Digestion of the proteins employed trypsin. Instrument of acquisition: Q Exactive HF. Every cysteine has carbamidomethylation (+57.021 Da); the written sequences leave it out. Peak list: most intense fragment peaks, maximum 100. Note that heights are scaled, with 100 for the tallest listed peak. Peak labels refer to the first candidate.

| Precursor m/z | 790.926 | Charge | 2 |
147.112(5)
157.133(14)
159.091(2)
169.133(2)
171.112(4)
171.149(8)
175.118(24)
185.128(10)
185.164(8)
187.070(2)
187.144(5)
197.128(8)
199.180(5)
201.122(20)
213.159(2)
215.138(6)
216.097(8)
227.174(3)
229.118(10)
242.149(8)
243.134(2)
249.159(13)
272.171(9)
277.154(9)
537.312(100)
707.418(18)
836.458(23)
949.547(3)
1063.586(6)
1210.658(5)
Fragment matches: 175.12 y1 +R | 272.17 y2 +P | 537.31 y5 +PPA | 707.42 y7 +GI | 836.46 y8 +E | 949.55 y9 +L | 1063.59 y10 +N | 1210.66 y11 +F | 185.13 b2 +AL | 242.15 b3 +G | 157.13 a2 | 171.11 internal-LG | 187.07 internal-GE | 215.14 internal-LE-CO | 243.13 internal-LE
Proposed peptides: {"ALGEFNLEGIPPAPR": "very strong, 99%"}
Theoretical neutral mass: 1579.8358 Da
Cleavages seen: 10 of 14
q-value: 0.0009
Observed mass: 1579.837 Da
Order not fixed by the main ion series: A1-L2, G9-I10, P11-A13